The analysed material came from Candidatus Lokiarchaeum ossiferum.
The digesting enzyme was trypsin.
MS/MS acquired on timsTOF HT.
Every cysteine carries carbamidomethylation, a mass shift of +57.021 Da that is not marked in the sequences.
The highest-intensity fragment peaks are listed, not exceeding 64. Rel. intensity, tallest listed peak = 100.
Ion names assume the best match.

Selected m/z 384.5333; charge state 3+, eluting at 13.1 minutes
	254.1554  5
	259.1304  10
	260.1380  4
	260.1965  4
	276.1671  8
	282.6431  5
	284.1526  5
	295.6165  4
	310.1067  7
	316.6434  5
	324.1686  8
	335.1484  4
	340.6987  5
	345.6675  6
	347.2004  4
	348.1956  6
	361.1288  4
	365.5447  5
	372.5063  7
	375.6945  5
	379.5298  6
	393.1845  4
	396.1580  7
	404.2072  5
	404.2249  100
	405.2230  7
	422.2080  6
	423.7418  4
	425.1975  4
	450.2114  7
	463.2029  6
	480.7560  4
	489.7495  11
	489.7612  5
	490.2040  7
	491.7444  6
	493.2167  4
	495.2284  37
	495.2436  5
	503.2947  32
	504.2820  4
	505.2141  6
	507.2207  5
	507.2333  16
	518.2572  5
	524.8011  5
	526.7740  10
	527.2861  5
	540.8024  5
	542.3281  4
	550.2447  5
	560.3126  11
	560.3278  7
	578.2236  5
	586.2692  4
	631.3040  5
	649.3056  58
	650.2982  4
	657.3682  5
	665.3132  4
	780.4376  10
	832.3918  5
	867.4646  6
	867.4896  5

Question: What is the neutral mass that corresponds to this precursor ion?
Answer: 1150.578 Da, found by subtracting 1.00728 from the m/z and multiplying the difference by 3.

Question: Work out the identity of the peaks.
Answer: 276.1671 (y2+ +TR), 347.2004 (y3+ +A), 404.2249 (y4+ +G), 503.2947 (y5+ +V), 560.3126 (y6+ +G), 657.3682 (y7+ +P), 526.7740 (y11++), 324.1686 (b3+ +VSH), 495.2284 (b5+ +GN), 649.3056 (b7+ +PG), 518.2572 (y11-NH3++), 631.3040 (b7-H2O+), 316.6434 (b7-NH3++)

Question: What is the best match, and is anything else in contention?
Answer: VSHGNPGVGATR
Match probability: 0.99